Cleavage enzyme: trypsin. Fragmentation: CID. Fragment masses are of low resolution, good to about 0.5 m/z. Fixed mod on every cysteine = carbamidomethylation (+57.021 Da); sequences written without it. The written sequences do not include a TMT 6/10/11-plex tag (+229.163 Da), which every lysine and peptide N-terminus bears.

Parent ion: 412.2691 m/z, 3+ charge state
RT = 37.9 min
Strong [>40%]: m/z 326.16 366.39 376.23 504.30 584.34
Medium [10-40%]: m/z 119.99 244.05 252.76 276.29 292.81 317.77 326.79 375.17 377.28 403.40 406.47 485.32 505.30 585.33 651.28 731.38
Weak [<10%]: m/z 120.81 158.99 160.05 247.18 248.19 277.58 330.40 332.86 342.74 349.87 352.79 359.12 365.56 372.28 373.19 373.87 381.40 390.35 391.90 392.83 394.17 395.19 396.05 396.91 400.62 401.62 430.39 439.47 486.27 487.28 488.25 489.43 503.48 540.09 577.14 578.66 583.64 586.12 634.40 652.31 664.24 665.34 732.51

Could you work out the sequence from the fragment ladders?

For precursor m/z 412.2691 and charge 3+: neutral mass 1233.785 Da.

Here is the y series, read from the C-terminus and starting from water plus a proton (19.018):
y1 376.23: +357.21 = K(+229.16)
y2 504.30: +128.07 = Q
y3 651.28: +146.98 = F
Beyond the last y ion, up to the whole peptide (MH+): 583.51 = an unread stretch

b series, read from the N-terminus, beginning at a proton (1.007):
b2 372.28: +371.27 = maybe A + A, after taking off the terminal +229.16
b3 485.32: +113.04 = L/I
b4 584.34: +99.02 = V
b5 731.38: +147.04 = F
End of the b ladder to MH+ - H2O: 485.40 = a gap (could be K(+229.16) + Q, in either order)

What the steps support is [gap 371.27]LVFQK; they leave the rest open. Leu and Ile weigh the same, so both are written L.

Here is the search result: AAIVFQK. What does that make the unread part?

Gap 371.27 -> [+229.1629]-AA (371.237)
Whole peptide: calculated 1233.785 Da, measured 1233.785.

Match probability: 0.95
Fragment matches: 376.23 y1 | 504.30 y2 | 252.76 y2++ | 651.28 y3 | 326.16 y3++ | 372.28 b2 | 485.32 b3 | 584.34 b4 | 292.81 b4++ | 731.38 b5 | 366.39 b5++ | 430.39 b6++ | 487.28 y2-NH3 | 406.47 p-H2O+++ | 119.99 F immonium | 377.28 y1 isotope | 488.25 y2-NH3 isotope | 505.30 y2 isotope | 585.33 b4 isotope | 652.31 y3 isotope | 732.51 b5 isotope